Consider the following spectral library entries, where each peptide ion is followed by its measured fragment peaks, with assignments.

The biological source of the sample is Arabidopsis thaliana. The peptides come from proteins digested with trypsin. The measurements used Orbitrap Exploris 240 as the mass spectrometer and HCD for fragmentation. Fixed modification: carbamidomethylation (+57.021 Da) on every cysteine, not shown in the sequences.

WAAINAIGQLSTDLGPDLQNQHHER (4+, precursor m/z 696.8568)
```text
mz 1369.664 abund 6
mz 1157.524 abund 7
mz 1092.526 abund 7
mz 1072.621 abund 8
mz 1023.489 abund 7
mz 979.439 abund 8
mz 948.442 abund 8 y7
mz 930.459 abund 9 y16^2
mz 925.493 abund 8 b9
mz 878.468 abund 16
mz 877.428 abund 16
mz 876.424 abund 9
mz 873.916 abund 22 y15^2
mz 873.465 abund 15
mz 854.425 abund 9
mz 853.434 abund 9
mz 852.429 abund 9
mz 830.398 abund 10 y14^2
mz 820.393 abund 8
mz 780.369 abund 10
mz 779.879 abund 8 y13^2
mz 722.357 abund 14 y12^2
mz 665.818 abund 34 y11^2
mz 637.306 abund 17 y10^2
mz 627.327 abund 17 b6
mz 610.295 abund 8 b6-NH3
mz 578.280 abund 7 y4
mz 514.236 abund 11
mz 513.238 abund 7
mz 485.249 abund 7
mz 441.218 abund 9 y3
mz 390.204 abund 6
mz 386.187 abund 13
mz 385.189 abund 20
mz 384.188 abund 12
mz 342.217 abund 8
mz 335.175 abund 7
mz 329.163 abund 11 b3
mz 328.168 abund 6
mz 299.173 abund 11 AIN internal
mz 275.165 abund 13
mz 274.167 abund 16
mz 273.169 abund 12
mz 272.173 abund 8
mz 258.124 abund 9 b2
mz 228.174 abund 9
mz 227.176 abund 8
mz 226.597 abund 14
mz 200.178 abund 9
mz 199.181 abund 8
mz 186.088 abund 16
mz 175.119 abund 13 y1
mz 172.110 abund 7
mz 170.095 abund 12
mz 169.098 abund 8
mz 159.092 abund 12 W immonium
mz 145.112 abund 8
mz 144.115 abund 16
mz 143.118 abund 12
mz 137.073 abund 60
mz 136.076 abund 100
mz 129.103 abund 11
mz 120.081 abund 19
mz 112.066 abund 8
```
Match confidence: 99%